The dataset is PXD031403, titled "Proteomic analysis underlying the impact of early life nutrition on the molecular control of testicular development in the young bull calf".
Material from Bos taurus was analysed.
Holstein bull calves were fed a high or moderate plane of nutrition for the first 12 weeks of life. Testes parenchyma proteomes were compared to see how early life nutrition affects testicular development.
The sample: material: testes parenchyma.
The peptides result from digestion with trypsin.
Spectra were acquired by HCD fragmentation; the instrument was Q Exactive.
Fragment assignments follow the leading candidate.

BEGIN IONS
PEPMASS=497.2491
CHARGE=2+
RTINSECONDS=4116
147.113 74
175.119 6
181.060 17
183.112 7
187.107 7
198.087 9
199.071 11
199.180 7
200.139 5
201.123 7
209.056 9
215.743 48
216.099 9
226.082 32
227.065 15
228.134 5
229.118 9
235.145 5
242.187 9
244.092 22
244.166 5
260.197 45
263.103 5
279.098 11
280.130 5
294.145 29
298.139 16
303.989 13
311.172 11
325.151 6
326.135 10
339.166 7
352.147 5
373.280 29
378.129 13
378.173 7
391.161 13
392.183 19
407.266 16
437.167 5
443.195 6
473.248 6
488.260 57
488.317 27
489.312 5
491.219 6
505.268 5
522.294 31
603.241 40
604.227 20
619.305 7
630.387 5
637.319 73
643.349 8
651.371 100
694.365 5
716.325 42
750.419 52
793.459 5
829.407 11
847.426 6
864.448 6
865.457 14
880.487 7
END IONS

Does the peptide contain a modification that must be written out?
No modifications to list.

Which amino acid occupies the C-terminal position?
Lysine, i.e. K.

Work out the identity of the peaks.
147.113	y1 +K
260.197	y2 +L
407.266	y3 +F
522.294	y4 +D
637.319	y5 +D
864.448	y7 +NI
244.092	b2 +EN
242.187	y2-H2O
505.268	y4-NH3
619.305	y5-H2O
847.426	y7-NH3
226.082	b2-H2O
227.065	b2-NH3
339.166	b3-H2O
216.099	a2
378.129	int DDF

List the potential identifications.
ENIDDFLK - 99%

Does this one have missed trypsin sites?
Missed sites: 0.